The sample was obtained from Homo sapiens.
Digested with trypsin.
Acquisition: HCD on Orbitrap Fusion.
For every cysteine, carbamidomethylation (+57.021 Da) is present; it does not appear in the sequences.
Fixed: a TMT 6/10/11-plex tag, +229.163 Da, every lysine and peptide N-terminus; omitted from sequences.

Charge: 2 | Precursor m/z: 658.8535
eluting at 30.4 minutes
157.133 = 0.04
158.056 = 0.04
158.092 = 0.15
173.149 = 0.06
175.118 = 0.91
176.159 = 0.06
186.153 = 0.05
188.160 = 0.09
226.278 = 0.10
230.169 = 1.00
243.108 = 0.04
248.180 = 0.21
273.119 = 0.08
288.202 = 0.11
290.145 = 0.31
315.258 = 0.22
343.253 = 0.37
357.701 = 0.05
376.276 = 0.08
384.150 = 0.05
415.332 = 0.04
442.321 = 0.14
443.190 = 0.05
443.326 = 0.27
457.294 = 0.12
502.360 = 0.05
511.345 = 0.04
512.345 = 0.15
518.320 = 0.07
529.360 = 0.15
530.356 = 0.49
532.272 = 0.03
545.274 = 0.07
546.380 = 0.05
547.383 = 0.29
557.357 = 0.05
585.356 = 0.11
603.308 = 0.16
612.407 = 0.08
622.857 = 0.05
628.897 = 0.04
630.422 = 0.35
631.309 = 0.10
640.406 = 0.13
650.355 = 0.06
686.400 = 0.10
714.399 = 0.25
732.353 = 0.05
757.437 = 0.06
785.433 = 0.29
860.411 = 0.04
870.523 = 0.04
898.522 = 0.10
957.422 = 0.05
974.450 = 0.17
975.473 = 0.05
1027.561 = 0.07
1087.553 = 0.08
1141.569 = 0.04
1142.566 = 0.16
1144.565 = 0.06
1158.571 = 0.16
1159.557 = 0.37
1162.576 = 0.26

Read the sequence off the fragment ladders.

Precursor: m/z 658.8535; charge: 2+; neutral mass: 1315.692 Da.

We read the y series from the C-terminus, starting from water plus a proton (19.018):
y1 175.118: +156.100 = R
y2 290.145: +115.027 = D
y4 532.272: +242.127 = possibly E + L/I (order not shown)
y5 603.308: +71.036 = A
y6 732.353: +129.045 = E
y7 860.411: +128.058 = Q
y8 974.450: +114.039 = N
Gap from the last y ion to MH+: 342.25 = L/I with the terminal +229.16

b ions: N-terminus first, starting mass one proton (1.007):
b1 343.253: +342.246 = L/I with the terminal +229.16
b2 457.294: +114.041 = N
b3 585.356: +128.062 = Q
b4 714.399: +129.043 = E
b5 785.433: +71.034 = A
b6 898.522: +113.089 = L/I
b7 1027.561: +129.039 = E
Spacing between the final b ion and MH+ minus water: 271.13 = possibly D + R (order not shown)

Matched peptide: LNQEALEDR. Calculated mass: 1315.693 Da. The ladders do not distinguish L from I.

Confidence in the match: 99%
Fragment matches:
ion	m/z
y1-NH3	158.092
y1	175.118
whole tag	230.169
y2-NH3	273.119
y2	290.145
a1	315.258
b1	343.253
int(NQEA)	443.190
b2	457.294
y4	532.272
a3	557.357
b3	585.356
y5	603.308
a4	686.400
b4	714.399
y6	732.353
a5	757.437
b5	785.433
y7	860.411
a6	870.523
b6	898.522
y8-NH3	957.422
y8	974.450
b7	1027.561